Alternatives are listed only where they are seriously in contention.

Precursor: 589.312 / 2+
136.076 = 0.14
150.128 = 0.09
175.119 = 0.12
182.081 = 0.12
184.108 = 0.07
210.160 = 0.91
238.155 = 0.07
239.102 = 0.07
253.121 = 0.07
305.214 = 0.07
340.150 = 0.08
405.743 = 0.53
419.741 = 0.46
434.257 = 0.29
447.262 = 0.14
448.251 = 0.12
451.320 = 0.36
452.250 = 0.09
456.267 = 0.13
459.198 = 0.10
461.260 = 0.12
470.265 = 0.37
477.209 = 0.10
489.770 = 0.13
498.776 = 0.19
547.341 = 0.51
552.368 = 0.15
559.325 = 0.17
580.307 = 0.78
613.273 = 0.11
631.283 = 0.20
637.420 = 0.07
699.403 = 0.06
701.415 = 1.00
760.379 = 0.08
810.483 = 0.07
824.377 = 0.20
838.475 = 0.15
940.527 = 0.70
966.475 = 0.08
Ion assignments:
Y immonium 136.076
y1 182.081
y2 239.102
whole tag 305.214
y3 340.150
b5++ 419.741
b1 434.257
y4-H2O 459.198
b6-H2O++ 461.260
b6++ 470.265
y4 477.209
b7-H2O++ 489.770
b7++ 498.776
b2 547.341
parent-H2O++ 580.307
y6-H2O 613.273
y6 631.283
b4 701.415
a5 810.483
b5 838.475
Possible peptides:
1. [+304.2071]-ELPGHTGY, 99%
Matched intensity: 55%; Measured neutral mass: 1176.609 Da; Specificity: one end was not made by the enzyme; Stretches of unproven order: P3-G4

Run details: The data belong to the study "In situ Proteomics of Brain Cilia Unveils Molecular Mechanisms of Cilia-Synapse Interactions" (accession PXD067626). Source organism: Mus musculus. Sample details: extract: streptavidin-enriched biotinylated proteins; fraction: fraction 3. The peptides come from proteins digested with trypsin. Acquired with HCD fragmentation.